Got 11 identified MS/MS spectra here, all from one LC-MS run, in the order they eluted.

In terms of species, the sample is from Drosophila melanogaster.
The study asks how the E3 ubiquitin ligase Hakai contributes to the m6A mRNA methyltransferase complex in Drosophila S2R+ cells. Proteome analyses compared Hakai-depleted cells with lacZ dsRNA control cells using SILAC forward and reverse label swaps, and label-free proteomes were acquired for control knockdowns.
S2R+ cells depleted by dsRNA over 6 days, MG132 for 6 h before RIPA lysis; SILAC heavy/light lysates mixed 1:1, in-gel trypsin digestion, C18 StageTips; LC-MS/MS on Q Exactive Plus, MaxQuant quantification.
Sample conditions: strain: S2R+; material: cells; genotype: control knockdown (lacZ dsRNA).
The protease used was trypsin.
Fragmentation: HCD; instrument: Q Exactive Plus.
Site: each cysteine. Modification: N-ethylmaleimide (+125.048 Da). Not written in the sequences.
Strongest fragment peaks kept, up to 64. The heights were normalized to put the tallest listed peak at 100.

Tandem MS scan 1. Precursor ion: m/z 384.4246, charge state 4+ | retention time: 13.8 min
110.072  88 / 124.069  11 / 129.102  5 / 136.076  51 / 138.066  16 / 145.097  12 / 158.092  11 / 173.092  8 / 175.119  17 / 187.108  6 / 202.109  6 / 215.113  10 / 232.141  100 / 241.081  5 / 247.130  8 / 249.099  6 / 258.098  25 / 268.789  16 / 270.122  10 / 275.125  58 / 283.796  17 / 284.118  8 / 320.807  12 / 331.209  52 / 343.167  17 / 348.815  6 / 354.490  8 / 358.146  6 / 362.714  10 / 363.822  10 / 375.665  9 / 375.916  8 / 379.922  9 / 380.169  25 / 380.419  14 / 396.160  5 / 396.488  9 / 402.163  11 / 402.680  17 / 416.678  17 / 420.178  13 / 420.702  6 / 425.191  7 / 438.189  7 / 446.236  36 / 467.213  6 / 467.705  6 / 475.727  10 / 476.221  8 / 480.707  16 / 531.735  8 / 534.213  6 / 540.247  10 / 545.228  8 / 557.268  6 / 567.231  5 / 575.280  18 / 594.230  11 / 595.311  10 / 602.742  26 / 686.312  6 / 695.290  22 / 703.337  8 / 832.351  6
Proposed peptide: HHYEQHQEDVGR
Est. probability: 99%
Mods: none | Formula: C64H91N23O22 | Monoisotopic mass: 1533.6709 Da | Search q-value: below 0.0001
What each peak is:
- 232.141: y2
- 110.072: immonium H
- 275.125: b2
- 331.209: y3
- 136.076: immonium Y
- 446.236: y4
- 602.742: b9++
- 380.169: parent-NH3++++
- 695.290: b5
- 575.280: y5
- 175.119: y1
- 343.167: y6-H2O++
- 416.678: b6++
- 480.707: b7++
- 138.066: b2++
- 380.419: parent-NH3++++ isotope
- 420.178: b3-H2O
- 320.807: b7+++
- 402.163: b9+++
- 594.230: b9-NH3++
- 158.092: y1-NH3
- 540.247: y9-H2O++
- 475.727: y8-H2O++
- 363.822: b8+++
- 215.113: y2-NH3
- 379.922: parent-H2O++++
- 284.118: b4++
- 476.221: y8-NH3++
- 703.337: y6
- 247.130: a2
- 545.228: b8++
- 438.189: b3
- 686.312: y6-NH3
- 557.268: y5-H2O
- 420.702: y7++
- 832.351: b6
- 567.231: b4

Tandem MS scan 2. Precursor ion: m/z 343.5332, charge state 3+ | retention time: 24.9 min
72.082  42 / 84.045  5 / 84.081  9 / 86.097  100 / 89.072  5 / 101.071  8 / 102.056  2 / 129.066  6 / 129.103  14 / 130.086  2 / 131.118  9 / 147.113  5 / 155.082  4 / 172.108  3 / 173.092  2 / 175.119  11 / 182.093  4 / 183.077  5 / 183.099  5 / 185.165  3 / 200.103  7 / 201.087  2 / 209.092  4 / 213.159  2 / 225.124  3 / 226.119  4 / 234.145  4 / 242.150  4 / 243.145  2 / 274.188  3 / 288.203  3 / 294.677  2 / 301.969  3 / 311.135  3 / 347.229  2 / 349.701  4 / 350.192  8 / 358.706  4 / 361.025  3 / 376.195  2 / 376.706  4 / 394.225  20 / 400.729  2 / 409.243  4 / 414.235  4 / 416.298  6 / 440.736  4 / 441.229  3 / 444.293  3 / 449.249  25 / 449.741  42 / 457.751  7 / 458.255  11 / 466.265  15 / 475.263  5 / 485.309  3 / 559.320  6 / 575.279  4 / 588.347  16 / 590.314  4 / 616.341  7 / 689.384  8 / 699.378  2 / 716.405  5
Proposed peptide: IQAQGDKIR
Est. probability: 99%
Mods: none | Formula: C43H77N15O14 | Monoisotopic mass: 1027.5774 Da | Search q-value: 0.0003
What each peak is:
- 86.097: immonium L/I
- 449.741: y8-NH3++
- 449.249: y8-H2O++
- 394.225: y7++
- 588.347: y5
- 458.255: y8++
- 175.119: y1
- 84.081: immonium K-NH3
- 101.071: immonium Q
- 350.192: y6-NH3++
- 200.103: internal-QA
- 416.298: y3
- 84.045: immonium Q-NH3
- 716.405: y6
- 414.235: internal-GDKI
- 349.701: y6-H2O++
- 358.706: y6++
- 242.150: b2
- 172.108: internal-QA-CO
- 288.203: y2
- 225.124: b2-NH3
- 294.677: y5++
- 699.378: y6-NH3

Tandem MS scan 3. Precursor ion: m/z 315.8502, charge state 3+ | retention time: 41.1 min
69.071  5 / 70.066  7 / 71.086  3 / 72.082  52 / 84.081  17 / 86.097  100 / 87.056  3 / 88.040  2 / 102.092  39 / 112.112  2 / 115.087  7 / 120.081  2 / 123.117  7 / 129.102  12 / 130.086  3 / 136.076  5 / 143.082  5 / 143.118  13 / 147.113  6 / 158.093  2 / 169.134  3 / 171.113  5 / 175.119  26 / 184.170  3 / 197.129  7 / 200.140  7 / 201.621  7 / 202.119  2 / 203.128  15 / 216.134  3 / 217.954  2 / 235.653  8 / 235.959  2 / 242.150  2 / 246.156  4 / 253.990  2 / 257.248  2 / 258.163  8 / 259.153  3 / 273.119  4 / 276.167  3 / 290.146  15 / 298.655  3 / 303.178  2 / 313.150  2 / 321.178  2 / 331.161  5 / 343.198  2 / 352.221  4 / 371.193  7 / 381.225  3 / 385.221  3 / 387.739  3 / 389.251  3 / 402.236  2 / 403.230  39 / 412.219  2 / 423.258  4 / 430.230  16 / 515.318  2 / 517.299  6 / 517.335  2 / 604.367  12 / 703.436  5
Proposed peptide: SKDVIIDR
Est. probability: 99%
Mods: none | Formula: C40H72N12O14 | Monoisotopic mass: 944.5291 Da | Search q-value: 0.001 | Protein: Drosophila dodeca-satellite protein 1 (Dp1, Q9U982) | Location: 524-531 | Species: Drosophila melanogaster
What each peak is:
- 86.097: immonium L/I
- 72.082: immonium V
- 403.230: y3
- 175.119: y1
- 84.081: immonium K-NH3
- 430.230: b4
- 290.146: y2
- 331.161: b3
- 273.119: y2-NH3
- 216.134: b2
- 385.221: y3-H2O
- 402.236: a4
- 158.093: y1-NH3
- 88.040: immonium D
- 313.150: b3-H2O
- 202.119: y3++
- 412.219: b4-H2O
- 343.198: internal-KDV

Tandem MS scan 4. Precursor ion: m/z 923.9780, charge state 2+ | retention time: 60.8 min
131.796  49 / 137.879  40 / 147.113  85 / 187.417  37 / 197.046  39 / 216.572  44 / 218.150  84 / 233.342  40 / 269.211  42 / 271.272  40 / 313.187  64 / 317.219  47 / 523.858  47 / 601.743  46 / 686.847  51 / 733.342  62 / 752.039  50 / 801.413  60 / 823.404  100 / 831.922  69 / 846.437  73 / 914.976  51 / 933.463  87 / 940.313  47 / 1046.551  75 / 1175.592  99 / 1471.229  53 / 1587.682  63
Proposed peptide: AIQSSGKELSGDQASAVAK
Est. probability: 99%
Mods: none | Formula: C76H131N23O30 | Monoisotopic mass: 1845.9432 Da | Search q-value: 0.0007 | Protein: Caprin homolog (Capr, Q9I7D3) | Location: 135-153 | Species: Drosophila melanogaster
What each peak is:
- 823.404: y17-NH3++
- 1175.592: y12
- 933.463: y10
- 147.113: y1
- 218.150: y2
- 1046.551: y11
- 846.437: y9
- 831.922: y17++
- 313.187: b3
- 801.413: b8
- 914.976: parent-H2O++
- 686.847: b14++
- 317.219: y3

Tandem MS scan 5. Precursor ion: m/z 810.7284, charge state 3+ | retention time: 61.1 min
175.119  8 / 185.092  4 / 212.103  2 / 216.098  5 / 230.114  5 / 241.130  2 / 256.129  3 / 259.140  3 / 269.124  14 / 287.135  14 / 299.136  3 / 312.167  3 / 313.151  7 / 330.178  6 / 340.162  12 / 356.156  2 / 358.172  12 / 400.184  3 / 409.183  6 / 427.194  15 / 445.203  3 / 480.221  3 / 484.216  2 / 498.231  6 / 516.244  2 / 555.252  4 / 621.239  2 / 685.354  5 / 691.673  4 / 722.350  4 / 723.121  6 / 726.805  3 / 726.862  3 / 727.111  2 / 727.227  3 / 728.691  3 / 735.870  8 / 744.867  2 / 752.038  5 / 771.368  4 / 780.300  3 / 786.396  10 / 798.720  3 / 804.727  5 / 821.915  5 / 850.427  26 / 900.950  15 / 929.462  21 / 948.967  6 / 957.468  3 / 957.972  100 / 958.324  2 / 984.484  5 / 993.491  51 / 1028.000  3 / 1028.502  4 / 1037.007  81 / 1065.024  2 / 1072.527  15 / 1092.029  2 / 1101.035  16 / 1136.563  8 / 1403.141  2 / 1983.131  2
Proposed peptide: SAAGASAGGTGATTGGGGATGGGGPVRVDR
Est. probability: 90%
Mods: none | Formula: C95H160N36O39 | Monoisotopic mass: 2429.1643 Da | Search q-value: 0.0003 | Protein: Protein wings apart-like (wapl, Q9W517) | Location: 1112-1141 | Species: Drosophila melanogaster
What each peak is:
- 957.972: y23++
- 1037.007: y25++
- 993.491: y24++
- 850.427: y20++
- 929.462: y22++
- 1101.035: y27++
- 427.194: b6-H2O
- 1072.527: y26++
- 900.950: y21++
- 269.124: b4-H2O
- 287.135: b4
- 358.172: b5
- 340.162: b5-H2O
- 786.396: y18++
- 735.870: y17++
- 175.119: y1
- 1136.563: y28++
- 948.967: y23-H2O++
- 330.178: a5
- 498.231: b7-H2O
- 685.354: y16++
- 230.114: b3
- 984.484: y24-H2O++
- 821.915: y19++
- 804.727: parent-H2O+++
- 216.098: internal-GAS
- 1028.502: y25-NH3++
- 555.252: b8-H2O
- 445.203: b6
- 259.140: a4
- 726.862: y17-H2O++
- 1028.000: y25-H2O++
- 516.244: b7
- 212.103: b3-H2O
- 1092.029: y27-H2O++

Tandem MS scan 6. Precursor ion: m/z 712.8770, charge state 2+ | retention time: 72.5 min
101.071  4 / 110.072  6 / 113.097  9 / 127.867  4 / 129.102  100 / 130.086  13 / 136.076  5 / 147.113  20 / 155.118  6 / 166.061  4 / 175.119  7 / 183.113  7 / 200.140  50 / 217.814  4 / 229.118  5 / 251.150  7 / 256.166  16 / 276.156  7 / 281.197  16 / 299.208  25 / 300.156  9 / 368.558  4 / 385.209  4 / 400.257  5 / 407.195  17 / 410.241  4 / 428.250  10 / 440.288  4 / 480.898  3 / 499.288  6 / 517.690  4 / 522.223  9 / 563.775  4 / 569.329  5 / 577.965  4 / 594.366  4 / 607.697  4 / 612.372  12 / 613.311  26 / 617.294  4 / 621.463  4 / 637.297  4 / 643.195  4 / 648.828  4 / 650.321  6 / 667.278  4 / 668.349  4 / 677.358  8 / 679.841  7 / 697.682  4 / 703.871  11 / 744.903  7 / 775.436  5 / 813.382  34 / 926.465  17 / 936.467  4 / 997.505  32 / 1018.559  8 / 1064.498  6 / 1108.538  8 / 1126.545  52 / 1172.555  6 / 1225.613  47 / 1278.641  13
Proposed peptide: AKVEAIYKDMEK
Est. probability: 99%
Mods: none | Formula: C63H105N15O20S | Monoisotopic mass: 1423.7381 Da | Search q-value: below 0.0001 | Protein: Drosophila dodeca-satellite protein 1 (Dp1, Q9U982) | Location: 300-311 | Species: Drosophila melanogaster
What each peak is:
- 129.102: y1-H2O
- 1126.545: y9
- 200.140: b2
- 1225.613: y10
- 813.382: y6
- 997.505: y8
- 613.311: y10++
- 299.208: b3
- 147.113: y1
- 926.465: y7
- 407.195: y3
- 281.197: b3-H2O
- 1278.641: b11
- 130.086: y1-NH3
- 612.372: b6
- 703.871: parent-H2O++
- 428.250: b4
- 522.223: y4
- 300.156: internal-VEA
- 677.358: y11++
- 1108.538: y9-H2O
- 1018.559: b9
- 276.156: y2
- 183.113: b2-NH3
- 650.321: y5
- 499.288: b5
- 136.076: immonium Y
- 229.118: internal-VE
- 775.436: b7
- 400.257: a4
- 668.349: y11-H2O++
- 410.241: b4-H2O
- 594.366: b6-H2O
- 563.775: y9++

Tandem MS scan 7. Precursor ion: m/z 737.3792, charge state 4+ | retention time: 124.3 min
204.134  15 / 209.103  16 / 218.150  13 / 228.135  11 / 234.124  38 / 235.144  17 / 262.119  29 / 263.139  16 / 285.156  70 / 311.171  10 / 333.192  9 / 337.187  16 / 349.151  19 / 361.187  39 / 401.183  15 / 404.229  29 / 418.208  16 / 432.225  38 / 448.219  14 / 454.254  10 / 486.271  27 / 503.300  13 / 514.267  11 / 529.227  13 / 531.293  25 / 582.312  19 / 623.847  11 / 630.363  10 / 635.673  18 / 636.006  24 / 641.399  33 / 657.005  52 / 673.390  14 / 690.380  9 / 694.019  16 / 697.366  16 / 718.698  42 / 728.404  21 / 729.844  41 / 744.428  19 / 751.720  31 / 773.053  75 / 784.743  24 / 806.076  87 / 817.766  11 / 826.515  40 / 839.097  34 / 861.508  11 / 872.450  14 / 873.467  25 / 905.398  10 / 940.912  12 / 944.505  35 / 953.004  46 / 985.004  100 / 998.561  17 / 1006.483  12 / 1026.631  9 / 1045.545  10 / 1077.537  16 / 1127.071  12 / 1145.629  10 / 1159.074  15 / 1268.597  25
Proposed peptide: GINFVVYGQPQGHSAM[Oxidation]AM[Oxidation]TVGKPAAIAAK
Est. probability: 90%
Mods: oxidation on M16 and oxidation on M18 | Formula: C130H208N36O38S2 | Monoisotopic mass: 2945.4892 Da | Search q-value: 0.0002
What each peak is:
- 985.004: y20++
- 806.076: y24+++
- 773.053: y23+++
- 285.156: b3
- 657.005: y20+++
- 953.004: y20-CH4SO++
- 718.698: y22+++
- 826.515: y9
- 361.187: internal-NFV
- 432.225: b4
- 234.124: internal-NF-CO
- 839.097: y25+++
- 641.399: y7
- 262.119: internal-NF
- 404.229: a4
- 531.293: b5
- 349.151: internal-YGQ
- 235.144: internal-VY-CO
- 263.139: internal-VY
- 1077.537: y22++
- 1159.074: y23++
- 448.219: internal-VYGQ
- 872.450: y18++
- 218.150: y2
- 503.300: a5
- 1127.071: y23-CH4SO++
- 228.135: internal-IN
- 514.267: b5-NH3
- 630.363: b6
- 1045.545: y22-CH4SO++
- 1026.631: y11

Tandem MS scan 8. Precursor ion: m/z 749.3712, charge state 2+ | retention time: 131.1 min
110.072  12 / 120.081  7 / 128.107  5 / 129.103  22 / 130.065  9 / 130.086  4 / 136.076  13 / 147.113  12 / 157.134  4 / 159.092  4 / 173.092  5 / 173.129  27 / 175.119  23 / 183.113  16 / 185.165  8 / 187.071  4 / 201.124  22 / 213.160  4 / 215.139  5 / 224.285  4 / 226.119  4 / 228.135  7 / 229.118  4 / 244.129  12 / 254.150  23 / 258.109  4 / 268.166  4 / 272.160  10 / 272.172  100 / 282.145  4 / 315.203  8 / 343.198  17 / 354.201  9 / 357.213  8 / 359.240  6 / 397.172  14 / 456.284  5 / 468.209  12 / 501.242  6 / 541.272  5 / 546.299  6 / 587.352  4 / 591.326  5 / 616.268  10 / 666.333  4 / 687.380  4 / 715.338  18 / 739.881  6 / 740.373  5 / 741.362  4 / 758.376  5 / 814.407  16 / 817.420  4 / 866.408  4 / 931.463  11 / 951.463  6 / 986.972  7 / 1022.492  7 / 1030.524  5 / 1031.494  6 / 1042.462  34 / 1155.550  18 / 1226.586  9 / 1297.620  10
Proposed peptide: VTAALCVVDNDPR
Est. probability: 99%
Mods: only the fixed ones | Formula: C63H104N18O22S | Monoisotopic mass: 1496.7293 Da | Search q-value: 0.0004 | Protein: Intermembrane lipid transfer protein Vps13 (Vps13, A1Z713) | Location: 762-774 | Species: Drosophila melanogaster
What each peak is:
- 272.172: y2
- 1042.462: y8
- 173.129: a2
- 254.150: b3-H2O
- 175.119: y1
- 201.124: b2
- 1155.550: y9
- 715.338: y6
- 343.198: b4
- 183.113: b2-H2O
- 814.407: y7
- 244.129: internal-TAA
- 616.268: y5
- 272.160: b3
- 1297.620: y11
- 357.213: internal-TAAL
- 315.203: a4
- 501.242: y4
- 173.092: internal-TA
- 456.284: b5
- 740.373: parent-H2O++
- 226.119: internal-TAA-H2O
- 666.333: b6-H2O

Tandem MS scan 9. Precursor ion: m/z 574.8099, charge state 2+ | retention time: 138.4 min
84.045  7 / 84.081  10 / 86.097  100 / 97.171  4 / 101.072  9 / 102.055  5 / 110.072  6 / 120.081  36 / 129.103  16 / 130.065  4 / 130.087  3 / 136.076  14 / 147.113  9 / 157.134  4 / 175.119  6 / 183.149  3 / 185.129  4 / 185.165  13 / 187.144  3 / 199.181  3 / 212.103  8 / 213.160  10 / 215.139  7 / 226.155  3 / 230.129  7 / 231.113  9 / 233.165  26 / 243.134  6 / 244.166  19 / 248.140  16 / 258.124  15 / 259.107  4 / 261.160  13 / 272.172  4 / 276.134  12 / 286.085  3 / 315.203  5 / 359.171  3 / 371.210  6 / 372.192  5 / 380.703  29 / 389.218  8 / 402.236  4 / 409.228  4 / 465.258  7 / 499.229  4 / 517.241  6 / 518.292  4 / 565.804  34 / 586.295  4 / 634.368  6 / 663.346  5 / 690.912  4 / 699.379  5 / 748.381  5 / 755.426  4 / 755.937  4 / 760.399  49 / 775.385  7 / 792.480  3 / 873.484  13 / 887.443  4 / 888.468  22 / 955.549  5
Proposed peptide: QFLPNFSAPK
Est. probability: 99%
Mods: none | Formula: C55H81N13O14 | Monoisotopic mass: 1147.6026 Da | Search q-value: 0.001 | Protein: RE04053p (Upf2, Q9W3L1) | Location: 408-417 | Species: Drosophila melanogaster
What each peak is:
- 86.097: immonium L/I
- 760.399: y7
- 120.081: immonium F
- 565.804: parent-H2O++
- 380.703: y7++
- 233.165: internal-FL-CO
- 244.166: y2
- 129.103: y1-H2O
- 248.140: a2
- 258.124: b2-H2O
- 261.160: internal-FL
- 873.484: y8
- 276.134: b2
- 84.081: immonium K-NH3
- 147.113: y1
- 101.072: a1
- 389.218: b3
- 212.103: internal-PN
- 84.045: immonium Q-NH3
- 517.241: internal-PNFSA
- 371.210: b3-H2O
- 372.192: b3-NH3
- 663.346: y6
- 315.203: y3
- 259.107: b2-NH3
- 402.236: y4
- 887.443: b8-H2O
- 226.155: y2-H2O
- 130.087: y1-NH3
- 359.171: internal-PNF

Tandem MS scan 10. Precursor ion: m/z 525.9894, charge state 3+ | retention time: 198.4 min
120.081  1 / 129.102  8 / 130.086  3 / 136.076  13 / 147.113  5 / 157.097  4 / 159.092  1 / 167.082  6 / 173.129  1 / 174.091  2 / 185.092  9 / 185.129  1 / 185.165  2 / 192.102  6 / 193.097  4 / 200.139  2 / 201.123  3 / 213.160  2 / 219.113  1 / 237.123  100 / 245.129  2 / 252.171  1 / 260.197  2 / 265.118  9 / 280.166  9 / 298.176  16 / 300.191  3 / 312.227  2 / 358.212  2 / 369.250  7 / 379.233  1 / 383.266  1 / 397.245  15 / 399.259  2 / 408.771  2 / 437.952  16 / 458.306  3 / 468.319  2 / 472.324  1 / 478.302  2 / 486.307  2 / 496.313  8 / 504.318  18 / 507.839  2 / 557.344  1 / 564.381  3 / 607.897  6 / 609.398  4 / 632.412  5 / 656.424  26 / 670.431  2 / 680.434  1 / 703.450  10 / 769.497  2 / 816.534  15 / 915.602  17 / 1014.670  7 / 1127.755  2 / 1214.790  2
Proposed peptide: TYPSLVVLAKPFLK
Est. probability: 99%
Mods: none | Formula: C78H126N16O18 | Monoisotopic mass: 1574.9436 Da | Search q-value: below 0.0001 | Protein: Relative of woc, isoform C (row, A0A0B4KER0) | Location: 229-242 | Species: Drosophila melanogaster
What each peak is:
- 237.123: a2
- 656.424: y12++
- 504.318: y4
- 915.602: y8
- 437.952: y12+++
- 298.176: internal-PSL
- 397.245: internal-PSLV
- 816.534: y7
- 136.076: immonium Y
- 703.450: y6
- 280.166: internal-PSL-H2O
- 265.118: b2
- 185.092: internal-PS
- 129.102: y1-H2O
- 496.313: internal-PSLVV
- 1014.670: y9
- 607.897: y11++
- 167.082: internal-PS-H2O
- 632.412: y5
- 147.113: y1
- 157.097: internal-PS-CO
- 609.398: internal-PSLVVL
- 564.381: y10++
- 300.191: internal-SLV
- 130.086: y1-NH3
- 458.306: y8++
- 201.123: internal-SL
- 312.227: internal-LVV
- 358.212: internal-PFL
- 1214.790: y11
- 260.197: y2
- 245.129: internal-PF
- 507.839: y9++
- 185.165: internal-LV-CO
- 486.307: y4-H2O
- 200.139: internal-AK
- 213.160: internal-LV
- 1127.755: y10
- 399.259: internal-SLVV
- 408.771: y7++
- 173.129: internal-SL-CO
- 120.081: immonium F
- 185.129: internal-LA
- 383.266: internal-VVLA

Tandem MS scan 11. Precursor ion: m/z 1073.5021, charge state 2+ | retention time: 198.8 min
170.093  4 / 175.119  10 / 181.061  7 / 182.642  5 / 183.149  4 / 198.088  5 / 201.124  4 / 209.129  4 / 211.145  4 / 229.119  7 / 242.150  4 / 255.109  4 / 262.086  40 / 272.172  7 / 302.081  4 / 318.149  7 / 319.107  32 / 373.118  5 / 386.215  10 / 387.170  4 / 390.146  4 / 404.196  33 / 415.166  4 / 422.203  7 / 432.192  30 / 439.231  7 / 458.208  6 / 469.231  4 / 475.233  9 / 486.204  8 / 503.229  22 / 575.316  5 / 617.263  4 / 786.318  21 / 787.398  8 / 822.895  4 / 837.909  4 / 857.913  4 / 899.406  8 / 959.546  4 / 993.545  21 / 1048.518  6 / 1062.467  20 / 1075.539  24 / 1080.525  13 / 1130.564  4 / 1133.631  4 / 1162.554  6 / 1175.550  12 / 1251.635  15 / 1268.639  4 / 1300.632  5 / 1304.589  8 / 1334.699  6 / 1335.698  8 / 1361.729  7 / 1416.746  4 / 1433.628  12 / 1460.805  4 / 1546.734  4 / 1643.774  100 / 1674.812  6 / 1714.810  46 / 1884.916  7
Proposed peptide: NM[Oxidation]GIAPIEEIYLGCDNPR
Est. probability: 99%
Mods: oxidation on M2 | Formula: C92H144N24O31S2 | Monoisotopic mass: 2144.9871 Da | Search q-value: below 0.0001
What each peak is:
- 1643.774: y13
- 1714.810: y14
- 262.086: b2
- 404.196: a4
- 319.107: b3
- 432.192: b4
- 503.229: b5
- 786.318: y6
- 1062.467: y8
- 1433.628: y11
- 1175.550: y9
- 175.119: y1
- 386.215: y3
- 475.233: a5
- 899.406: y7
- 1304.589: y10
- 486.204: b5-NH3
- 1884.916: y16
- 272.172: y2
- 439.231: b5-CH4SO
- 318.149: internal-M[Oxidation]GI
- 198.088: b2-CH4SO
- 1546.734: y12
- 469.231: internal-PIEE
- 302.081: b3-NH3
- 211.145: internal-PI
- 242.150: internal-GIA
- 415.166: b4-NH3
- 857.913: y14++
- 255.109: b3-CH4SO
- 183.149: internal-PI-CO